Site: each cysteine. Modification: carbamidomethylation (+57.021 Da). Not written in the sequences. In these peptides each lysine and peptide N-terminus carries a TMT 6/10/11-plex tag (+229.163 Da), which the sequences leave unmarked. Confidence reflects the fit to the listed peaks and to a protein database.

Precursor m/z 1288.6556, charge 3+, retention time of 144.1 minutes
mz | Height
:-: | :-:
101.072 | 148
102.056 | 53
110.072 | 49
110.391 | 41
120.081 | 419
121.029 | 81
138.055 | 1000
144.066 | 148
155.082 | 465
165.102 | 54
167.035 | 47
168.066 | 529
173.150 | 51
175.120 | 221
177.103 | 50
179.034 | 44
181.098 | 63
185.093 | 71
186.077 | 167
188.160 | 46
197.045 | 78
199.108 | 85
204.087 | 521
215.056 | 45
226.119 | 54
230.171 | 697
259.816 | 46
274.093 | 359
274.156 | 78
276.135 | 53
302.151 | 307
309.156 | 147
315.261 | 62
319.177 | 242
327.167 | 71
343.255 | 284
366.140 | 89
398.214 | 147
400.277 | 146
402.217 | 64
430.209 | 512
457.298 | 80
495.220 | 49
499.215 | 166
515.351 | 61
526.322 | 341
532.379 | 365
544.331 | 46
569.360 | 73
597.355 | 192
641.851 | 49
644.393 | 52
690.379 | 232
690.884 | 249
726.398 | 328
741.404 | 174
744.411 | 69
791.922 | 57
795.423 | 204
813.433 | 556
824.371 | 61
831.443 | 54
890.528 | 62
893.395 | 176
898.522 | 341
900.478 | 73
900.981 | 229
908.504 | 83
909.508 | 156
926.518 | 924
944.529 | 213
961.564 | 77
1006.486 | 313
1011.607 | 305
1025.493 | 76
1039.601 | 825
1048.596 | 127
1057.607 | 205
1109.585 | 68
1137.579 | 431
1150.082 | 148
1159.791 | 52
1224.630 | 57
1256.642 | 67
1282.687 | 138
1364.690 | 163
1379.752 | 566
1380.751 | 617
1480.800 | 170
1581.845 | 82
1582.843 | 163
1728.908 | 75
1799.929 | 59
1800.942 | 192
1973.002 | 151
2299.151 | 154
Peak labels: 926.518 is b8-H3PO4, 1039.601 is b9-H3PO4, 230.171 is cleaved tag, 1380.751 is y11 iso1, 1379.752 is y11, 813.433 is b7-H3PO4, 430.209 is int PGFQ, 155.082 is int PG, 1137.579 is b9, 120.081 is immonium F, 532.379 is y2, 526.322 is b4-H3PO4, 726.398 is b6-H3PO4, 1006.486 is b8-H2O, 302.151 is int PGF, 343.255 is b1, 690.884 is y11^2 iso1, 690.379 is y11^2, 175.120 is y1, 944.529 is y7-NH3, 597.355 is b5-H3PO4, 893.395 is b7-H2O, 1480.800 is y12, 499.215 is int PTQGD, 101.072 is immonium Q, 309.156 is int QPT-H2O, 400.277 is b2, 1282.687 is y10, 1048.596 is y8, 199.108 is int PT, 1581.845 is y13, 457.298 is b3, 961.564 is y7, 1728.908 is y14, 900.478 is y15^2, 185.093 is int PS, 327.167 is int QPT, 1109.585 is a9, 181.098 is int PT-H2O, 890.528 is y6, 315.261 is a1, 515.351 is y2-NH3, 824.371 is b6, 226.119 is int QP, 102.056 is immonium E, 276.135 is int FQ, 644.393 is y3-NH3, 641.851 is y10^2
Best candidate: LGGS[+79.9663]AESLIPGFQPTQGDAFTTPSFSAGTAEKR (good, 85%); or LGGSAES[+79.9663]LIPGFQPTQGDAFTTPSFSAGTAEKR (speculative, 10%)
Chemical formula: C162[13C]8H266N41[15N]2O57P
Monoisotopic mass: 3862.9184 Da
Matched intensity: 61%
Protein match: AP2-associated protein kinase 1 (Aak1, Q3UHJ0)
Residues: 726-758
Protein's organism: Mus musculus

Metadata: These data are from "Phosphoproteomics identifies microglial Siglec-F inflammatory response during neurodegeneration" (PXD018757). The sample was prepared from Mus musculus. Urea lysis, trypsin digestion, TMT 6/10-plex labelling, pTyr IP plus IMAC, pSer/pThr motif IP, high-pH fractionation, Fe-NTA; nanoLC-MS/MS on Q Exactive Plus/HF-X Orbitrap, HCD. Conditions of this sample: method: TMT labelled, phosphopeptide enrichment, LC-MS/MS. The proteins were cleaved with trypsin. Fragmentation | HCD.